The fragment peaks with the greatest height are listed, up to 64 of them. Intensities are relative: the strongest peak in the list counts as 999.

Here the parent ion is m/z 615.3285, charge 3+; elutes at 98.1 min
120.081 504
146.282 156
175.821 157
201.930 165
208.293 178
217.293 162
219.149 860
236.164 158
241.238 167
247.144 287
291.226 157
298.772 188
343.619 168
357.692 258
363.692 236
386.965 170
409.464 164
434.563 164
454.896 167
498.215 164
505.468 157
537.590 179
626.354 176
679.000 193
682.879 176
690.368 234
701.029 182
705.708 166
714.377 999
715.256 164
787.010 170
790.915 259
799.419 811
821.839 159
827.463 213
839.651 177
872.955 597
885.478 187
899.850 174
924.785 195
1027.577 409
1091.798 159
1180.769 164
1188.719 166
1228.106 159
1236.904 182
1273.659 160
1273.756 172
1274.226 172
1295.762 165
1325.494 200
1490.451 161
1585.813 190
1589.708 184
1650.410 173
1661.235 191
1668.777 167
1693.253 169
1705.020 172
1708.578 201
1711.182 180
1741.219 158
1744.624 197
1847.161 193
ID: VFAFTNHTVLPEALER - fairly high
Chemical formula: C85H130N22O24 | Matched intensity: 35% | Backbone bonds with an ion: 6 of 15 | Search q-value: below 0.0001 | Precursor neutral mass: 1842.964 Da | Order not fixed by the main ion series: A3-F4, T5-H7, T8-V9, P11-R16
Explained peaks:
ion	m/z
imm F	120.081
a(2)+	219.149
b(2)+	247.144
y(6)++	357.692
y(12)++	690.368
y(6)+	714.377
y(14)++	799.419
y(7)+	827.463
y(15)++	872.955
y(9)+	1027.577

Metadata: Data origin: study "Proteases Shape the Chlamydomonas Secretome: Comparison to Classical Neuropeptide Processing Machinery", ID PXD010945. The sample was taken from Chlamydomonas reinhardtii. Experimental condition: material: soluble secretome of mating gametes; extract: SDS-PAGE gel slice, tryptic digest. For digestion, trypsin was used. Data acquired on Orbitrap Fusion.